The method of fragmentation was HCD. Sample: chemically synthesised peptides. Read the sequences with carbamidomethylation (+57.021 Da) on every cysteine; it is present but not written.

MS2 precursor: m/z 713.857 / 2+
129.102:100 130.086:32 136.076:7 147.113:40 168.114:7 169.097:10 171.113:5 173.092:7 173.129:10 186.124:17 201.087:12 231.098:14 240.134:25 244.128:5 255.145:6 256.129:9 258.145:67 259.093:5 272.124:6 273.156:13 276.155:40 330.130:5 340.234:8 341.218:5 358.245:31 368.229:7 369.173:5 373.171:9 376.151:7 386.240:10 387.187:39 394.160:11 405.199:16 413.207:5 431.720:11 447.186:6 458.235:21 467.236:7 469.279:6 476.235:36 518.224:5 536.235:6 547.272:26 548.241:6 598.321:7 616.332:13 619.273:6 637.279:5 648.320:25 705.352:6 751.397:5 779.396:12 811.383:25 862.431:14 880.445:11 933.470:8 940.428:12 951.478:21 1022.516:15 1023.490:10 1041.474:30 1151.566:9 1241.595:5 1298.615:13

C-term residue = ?
Lysine, symbol K.

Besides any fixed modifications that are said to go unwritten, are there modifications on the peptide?
No modification to report.

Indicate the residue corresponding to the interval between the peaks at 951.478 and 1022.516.
The spacing comes out at 71.038. That corresponds to alanine (A), residue mass 71.037.

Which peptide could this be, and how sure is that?
KGSITEYTAAEEK
ID confidence: confident

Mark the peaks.
129.102	y1-H2O
130.086	y1-NH3
136.076	Y immonium
147.113	y1
168.114	b2-H2O
169.097	b2-NH3
173.092	int(TA)
186.124	b2
201.087	int(AE)
231.098	int(TE)
244.128	int(TAA)
255.145	b3-H2O
256.129	b3-NH3
258.145	y2-H2O
259.093	int(EE)
272.124	int(AAE)
273.156	b3
276.155	y2
330.130	int(AEE)
358.245	a4
368.229	b4-H2O
373.171	int(TAAE)
376.151	int(TEY-H2O)
386.240	b4
387.187	y3-H2O
394.160	int(TEY)
405.199	y3
431.720	b8-H2O 2+
467.236	b9-H2O 2+
469.279	b5-H2O
476.235	y4
547.272	y5
598.321	b6-H2O
616.332	b6
648.320	y6
751.397	a7
779.396	b7
811.383	y7
862.431	b8-H2O
880.445	b8
933.470	b9-H2O
940.428	y8
951.478	b9
1022.516	b10
1041.474	y9
1151.566	b11
1241.595	y11
1298.615	y12